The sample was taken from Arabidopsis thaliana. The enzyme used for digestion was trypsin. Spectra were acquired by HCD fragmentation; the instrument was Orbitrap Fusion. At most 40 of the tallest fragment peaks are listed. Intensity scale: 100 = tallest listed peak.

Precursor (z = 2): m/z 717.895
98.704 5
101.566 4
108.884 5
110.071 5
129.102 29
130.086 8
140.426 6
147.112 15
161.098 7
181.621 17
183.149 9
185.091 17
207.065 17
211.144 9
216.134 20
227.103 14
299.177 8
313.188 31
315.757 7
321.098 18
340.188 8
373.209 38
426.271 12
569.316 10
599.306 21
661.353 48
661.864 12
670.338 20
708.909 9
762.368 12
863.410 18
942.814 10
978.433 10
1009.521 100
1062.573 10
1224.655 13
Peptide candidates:
1. IPSKPLEAPEPEK - 99%
Mods: none; Molecular formula: C65H107N15O21; Calculated monoisotopic mass: 1433.7766 Da; Intensity explained: 72%; Neutral mass: 1433.775 Da
Fragment annotation: [(129.102, "y1-H2O"), (130.086, "y1-NH3"), (147.112, "y1"), (183.149, "a2"), (185.091, "PS internal"), (211.144, "b2"), (216.134, "SK internal"), (227.103, "PE internal"), (313.188, "PSK internal"), (340.188, "PLE internal"), (373.209, "y3"), (426.271, "b4"), (569.316, "y10 2+"), (599.306, "y5"), (661.353, "y12 2+"), (670.338, "y6"), (1009.521, "y9"), (1062.573, "b10"), (1224.655, "y11")]